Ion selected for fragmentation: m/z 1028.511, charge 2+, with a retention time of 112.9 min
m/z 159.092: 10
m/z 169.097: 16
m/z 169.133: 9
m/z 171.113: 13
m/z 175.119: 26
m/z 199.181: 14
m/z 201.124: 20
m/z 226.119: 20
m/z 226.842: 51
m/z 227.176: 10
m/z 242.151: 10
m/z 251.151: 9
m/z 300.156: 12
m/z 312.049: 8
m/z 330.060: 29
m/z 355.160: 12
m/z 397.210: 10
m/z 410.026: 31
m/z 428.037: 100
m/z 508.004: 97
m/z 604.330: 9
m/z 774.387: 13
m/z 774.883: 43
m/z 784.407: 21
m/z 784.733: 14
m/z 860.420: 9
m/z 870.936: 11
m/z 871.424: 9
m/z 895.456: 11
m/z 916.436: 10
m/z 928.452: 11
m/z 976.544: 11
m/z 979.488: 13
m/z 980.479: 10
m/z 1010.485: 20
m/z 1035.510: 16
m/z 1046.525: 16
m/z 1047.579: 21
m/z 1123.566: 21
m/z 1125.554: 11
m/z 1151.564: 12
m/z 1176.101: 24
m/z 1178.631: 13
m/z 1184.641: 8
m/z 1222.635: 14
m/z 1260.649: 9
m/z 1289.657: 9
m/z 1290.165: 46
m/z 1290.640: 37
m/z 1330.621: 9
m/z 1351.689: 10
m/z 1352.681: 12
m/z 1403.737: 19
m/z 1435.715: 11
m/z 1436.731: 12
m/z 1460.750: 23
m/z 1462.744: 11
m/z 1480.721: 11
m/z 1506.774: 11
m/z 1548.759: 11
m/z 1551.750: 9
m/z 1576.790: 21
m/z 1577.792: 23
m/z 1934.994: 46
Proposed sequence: VAYDFGPQMADLNLAFGVK (highly likely, 90%)
Calculated mass: 2055.0135 Da
Protein match: Fe(3+) dicitrate transport protein FecA (fecA, P13036)
Observed mass: 2055.007 Da
Fragment assignments: 171.113 -> b2, 976.544 -> y9, 1047.579 -> y10, 1178.631 -> y11, 1289.657 -> y12-NH3, 1403.737 -> y13, 1460.750 -> y14

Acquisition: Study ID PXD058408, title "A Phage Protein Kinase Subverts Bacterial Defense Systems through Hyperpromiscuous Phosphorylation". Sample organism: Escherichia coli. Conditions of this sample: material: cells. The digesting enzyme was trypsin. Fragmentation type: HCD.